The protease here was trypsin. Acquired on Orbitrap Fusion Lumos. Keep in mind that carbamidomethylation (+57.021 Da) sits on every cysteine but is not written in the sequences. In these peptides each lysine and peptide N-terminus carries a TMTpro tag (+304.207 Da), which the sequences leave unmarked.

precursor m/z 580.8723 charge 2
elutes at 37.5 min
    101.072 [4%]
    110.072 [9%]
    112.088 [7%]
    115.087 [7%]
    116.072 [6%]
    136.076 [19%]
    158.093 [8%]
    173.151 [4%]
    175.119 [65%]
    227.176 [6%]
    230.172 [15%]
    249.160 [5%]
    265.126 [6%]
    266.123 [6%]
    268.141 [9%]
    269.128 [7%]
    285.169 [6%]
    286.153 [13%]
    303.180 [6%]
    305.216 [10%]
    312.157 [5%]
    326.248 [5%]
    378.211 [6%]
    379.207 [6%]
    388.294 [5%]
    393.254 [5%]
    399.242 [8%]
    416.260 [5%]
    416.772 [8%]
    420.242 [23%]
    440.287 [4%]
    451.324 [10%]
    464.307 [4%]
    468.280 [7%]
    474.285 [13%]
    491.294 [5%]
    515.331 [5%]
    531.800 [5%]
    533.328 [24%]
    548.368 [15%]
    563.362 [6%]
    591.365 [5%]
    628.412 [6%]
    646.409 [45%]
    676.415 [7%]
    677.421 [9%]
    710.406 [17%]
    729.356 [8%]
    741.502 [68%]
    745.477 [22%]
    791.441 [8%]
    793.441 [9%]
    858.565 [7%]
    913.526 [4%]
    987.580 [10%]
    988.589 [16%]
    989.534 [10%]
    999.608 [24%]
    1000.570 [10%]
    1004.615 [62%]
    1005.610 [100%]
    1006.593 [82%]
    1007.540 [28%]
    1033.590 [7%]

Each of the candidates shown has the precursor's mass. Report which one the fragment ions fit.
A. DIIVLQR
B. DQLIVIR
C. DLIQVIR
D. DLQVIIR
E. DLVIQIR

(A)

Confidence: 99%
Fragment annotation: 175.119 = y1, 303.180 = y2, 416.260 = y3, 515.331 = y4, 628.412 = y5, 741.502 = y6, 420.242 = b1, 533.328 = b2, 646.409 = b3, 745.477 = b4, 858.565 = b5, 158.093 = y1-NH3, 285.169 = y2-H2O, 286.153 = y2-NH3, 399.242 = y3-NH3, 326.248 = IIV internal, 101.072 = Q immonium, 112.088 = R-NH3 immonium, 305.216 = whole tag